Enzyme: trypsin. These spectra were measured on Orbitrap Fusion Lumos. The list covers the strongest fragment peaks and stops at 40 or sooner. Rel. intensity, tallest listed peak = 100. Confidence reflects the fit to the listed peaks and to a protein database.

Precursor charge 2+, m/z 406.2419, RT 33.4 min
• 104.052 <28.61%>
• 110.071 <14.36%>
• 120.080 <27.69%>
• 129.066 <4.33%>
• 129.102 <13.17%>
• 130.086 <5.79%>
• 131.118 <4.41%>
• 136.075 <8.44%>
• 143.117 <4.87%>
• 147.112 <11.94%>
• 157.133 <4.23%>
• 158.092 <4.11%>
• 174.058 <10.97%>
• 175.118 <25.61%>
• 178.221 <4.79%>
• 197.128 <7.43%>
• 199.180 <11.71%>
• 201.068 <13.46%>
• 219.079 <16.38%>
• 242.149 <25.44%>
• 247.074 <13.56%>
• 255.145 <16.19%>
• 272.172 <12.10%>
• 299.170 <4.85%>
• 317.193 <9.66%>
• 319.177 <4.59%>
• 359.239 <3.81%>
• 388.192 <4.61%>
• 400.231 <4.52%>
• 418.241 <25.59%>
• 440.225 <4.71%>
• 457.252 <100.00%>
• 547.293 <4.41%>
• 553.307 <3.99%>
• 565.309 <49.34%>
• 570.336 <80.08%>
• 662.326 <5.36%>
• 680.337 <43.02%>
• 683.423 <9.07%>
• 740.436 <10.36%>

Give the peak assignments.
175.118	y1 +R
272.172	y2 +P
400.231	y3 +Q
457.252	y4 +G
570.336	y5 +L
683.423	y6 +L
740.436	y7 +G
129.066	b2 +AG
242.149	b3 +L
158.092	y1-NH3
255.145	y2-NH3
440.225	y4-NH3
553.307	y5-NH3
299.170	int LGQ

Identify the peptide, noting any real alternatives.
AGLLGQPR, 0.99
Probable co-eluting peptide: MDFTAAR/2 at m/z 406.19, with b2 247.074, y3 317.193, y4 418.241, y5 565.309, y6 680.337